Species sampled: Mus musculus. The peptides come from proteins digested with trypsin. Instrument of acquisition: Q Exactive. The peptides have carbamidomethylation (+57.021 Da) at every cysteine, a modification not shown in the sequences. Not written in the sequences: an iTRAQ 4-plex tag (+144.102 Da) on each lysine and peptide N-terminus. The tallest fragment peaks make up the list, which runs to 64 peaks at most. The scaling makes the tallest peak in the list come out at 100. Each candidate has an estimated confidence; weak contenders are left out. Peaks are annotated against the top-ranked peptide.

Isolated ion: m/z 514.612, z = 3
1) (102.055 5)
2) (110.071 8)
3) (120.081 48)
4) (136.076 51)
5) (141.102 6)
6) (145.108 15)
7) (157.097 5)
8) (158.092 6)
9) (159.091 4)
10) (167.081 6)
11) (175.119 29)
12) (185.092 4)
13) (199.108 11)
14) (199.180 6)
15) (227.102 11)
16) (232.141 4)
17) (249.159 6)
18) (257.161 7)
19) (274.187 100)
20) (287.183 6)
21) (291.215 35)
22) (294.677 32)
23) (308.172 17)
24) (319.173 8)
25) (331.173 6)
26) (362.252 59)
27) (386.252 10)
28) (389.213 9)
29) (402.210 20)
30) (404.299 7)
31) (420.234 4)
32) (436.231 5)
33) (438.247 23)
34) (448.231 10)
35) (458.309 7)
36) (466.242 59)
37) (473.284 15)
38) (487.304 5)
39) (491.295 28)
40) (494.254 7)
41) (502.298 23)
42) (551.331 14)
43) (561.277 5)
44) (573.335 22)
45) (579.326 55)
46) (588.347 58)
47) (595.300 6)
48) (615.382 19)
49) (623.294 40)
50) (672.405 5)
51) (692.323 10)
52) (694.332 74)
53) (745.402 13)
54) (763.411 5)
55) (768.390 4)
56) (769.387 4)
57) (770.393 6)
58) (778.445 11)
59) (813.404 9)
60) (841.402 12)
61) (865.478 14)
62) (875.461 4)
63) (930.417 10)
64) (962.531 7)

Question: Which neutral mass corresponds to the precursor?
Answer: 1540.814 Da. Working: subtract the proton mass 1.00728 from the m/z, then multiply by 3.

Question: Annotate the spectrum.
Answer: 291.22 y1; 362.25 y2; 491.30 y3; 588.35 y4; 294.68 y4(2+); 308.17 b1; 494.25 b2; 623.29 b3; 694.33 b4; 841.40 b5; 274.19 y1-NH3; 473.28 y3-H2O; 595.30 a3; 813.40 a5; 199.11 int(PE-CO); 227.10 int(PE); 102.06 imm E; 120.08 imm F; 136.08 imm Y; 159.09 imm W; 145.11 cleaved tag

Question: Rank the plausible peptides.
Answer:
1) YWEAFLPEAK | confident, 99%